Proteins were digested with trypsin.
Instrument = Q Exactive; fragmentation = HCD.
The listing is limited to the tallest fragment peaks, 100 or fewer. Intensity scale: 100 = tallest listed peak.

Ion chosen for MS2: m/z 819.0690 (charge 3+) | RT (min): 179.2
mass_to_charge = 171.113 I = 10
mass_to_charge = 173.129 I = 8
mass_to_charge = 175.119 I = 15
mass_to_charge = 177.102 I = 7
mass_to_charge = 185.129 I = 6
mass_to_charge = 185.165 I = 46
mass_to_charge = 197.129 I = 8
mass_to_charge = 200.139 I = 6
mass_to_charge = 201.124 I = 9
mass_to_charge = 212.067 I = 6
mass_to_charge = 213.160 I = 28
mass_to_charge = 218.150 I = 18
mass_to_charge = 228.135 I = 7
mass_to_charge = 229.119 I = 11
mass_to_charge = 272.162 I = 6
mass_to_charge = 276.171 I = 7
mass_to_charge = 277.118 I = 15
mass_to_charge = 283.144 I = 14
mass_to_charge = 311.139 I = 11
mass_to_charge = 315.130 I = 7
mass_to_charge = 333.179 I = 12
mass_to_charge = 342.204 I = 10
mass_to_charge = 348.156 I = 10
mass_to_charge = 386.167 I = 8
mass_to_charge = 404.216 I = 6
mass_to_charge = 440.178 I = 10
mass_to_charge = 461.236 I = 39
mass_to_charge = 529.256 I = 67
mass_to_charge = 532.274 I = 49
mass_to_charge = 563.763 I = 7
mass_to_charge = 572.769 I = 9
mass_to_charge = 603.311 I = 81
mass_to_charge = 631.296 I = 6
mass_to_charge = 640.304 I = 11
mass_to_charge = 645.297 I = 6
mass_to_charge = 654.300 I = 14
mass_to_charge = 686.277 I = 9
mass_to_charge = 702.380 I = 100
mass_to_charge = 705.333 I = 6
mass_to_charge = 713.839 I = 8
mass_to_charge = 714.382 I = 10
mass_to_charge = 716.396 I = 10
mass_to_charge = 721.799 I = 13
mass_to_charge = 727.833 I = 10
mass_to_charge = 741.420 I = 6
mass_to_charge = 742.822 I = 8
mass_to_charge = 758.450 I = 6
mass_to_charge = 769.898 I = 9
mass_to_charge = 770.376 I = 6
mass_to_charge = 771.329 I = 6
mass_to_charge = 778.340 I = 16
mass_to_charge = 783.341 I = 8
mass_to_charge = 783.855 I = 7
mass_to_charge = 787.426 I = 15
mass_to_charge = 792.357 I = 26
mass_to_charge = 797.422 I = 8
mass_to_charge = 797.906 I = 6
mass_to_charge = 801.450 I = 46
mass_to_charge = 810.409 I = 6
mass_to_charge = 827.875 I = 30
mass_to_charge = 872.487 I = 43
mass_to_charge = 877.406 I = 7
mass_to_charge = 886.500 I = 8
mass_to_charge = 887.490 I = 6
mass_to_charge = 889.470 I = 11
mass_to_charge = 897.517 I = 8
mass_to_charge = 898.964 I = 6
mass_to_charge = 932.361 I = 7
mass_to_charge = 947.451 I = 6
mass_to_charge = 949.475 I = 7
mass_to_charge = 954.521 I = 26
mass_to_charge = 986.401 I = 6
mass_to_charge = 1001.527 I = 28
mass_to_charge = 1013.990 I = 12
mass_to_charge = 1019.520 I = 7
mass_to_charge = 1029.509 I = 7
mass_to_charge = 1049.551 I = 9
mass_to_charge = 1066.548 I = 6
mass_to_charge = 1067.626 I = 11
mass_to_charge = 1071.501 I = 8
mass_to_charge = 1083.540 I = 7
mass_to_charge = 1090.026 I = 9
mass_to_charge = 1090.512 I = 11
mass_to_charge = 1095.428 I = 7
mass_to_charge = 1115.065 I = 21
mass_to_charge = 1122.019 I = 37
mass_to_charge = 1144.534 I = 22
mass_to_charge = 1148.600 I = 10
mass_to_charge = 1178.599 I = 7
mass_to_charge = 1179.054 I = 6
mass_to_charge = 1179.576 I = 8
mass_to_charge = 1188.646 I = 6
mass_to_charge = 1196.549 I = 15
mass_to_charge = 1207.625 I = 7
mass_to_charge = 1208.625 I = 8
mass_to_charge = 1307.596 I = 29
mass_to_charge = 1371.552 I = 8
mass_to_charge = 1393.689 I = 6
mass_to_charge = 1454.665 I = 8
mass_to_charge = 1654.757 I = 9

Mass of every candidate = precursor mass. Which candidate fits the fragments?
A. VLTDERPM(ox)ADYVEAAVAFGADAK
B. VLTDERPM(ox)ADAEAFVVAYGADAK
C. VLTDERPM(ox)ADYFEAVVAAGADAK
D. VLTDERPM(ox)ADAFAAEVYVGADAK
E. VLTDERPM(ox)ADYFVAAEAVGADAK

C
Matched b and y ion counts: 17 for A, 14 for B, 28 for C, 14 for D and 20 for E.

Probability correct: 99%
Matched peaks:
- y2+, 218.15
- y3+, 333.18
- y4+, 404.22
- y5+, 461.24
- y6+, 532.27
- y7+, 603.31
- y8+, 702.38
- y9+, 801.45
- y10+, 872.49
- y11+, 1001.53
- y12+, 1148.60
- y14++, 713.84
- y19++, 1013.99
- y20++, 1071.50
- y21++, 1122.02
- b2+, 213.16
- b6+, 714.38
- b9+, 1029.51
- b10+, 1144.53
- b10++, 572.77
- b11+, 1307.60
- b11++, 654.30
- b12+, 1454.67
- b12++, 727.83
- b13++, 792.36
- b14+, 1654.76
- b14++, 827.88
- b15++, 877.41
- y2-H2O+, 200.14
- y2-NH3+, 201.12
- y14-NH3++, 705.33
- y21-CH4SO++, 1090.03
- b10-H2O++, 563.76
- b11-H2O++, 645.30
- b13-NH3++, 783.86
- a2+, 185.17
- int(AV), 171.11
- int(FE), 277.12
- int(YF-CO), 283.14
- int(YF), 311.14
- int(AGAD), 315.13
- int(FEA), 348.16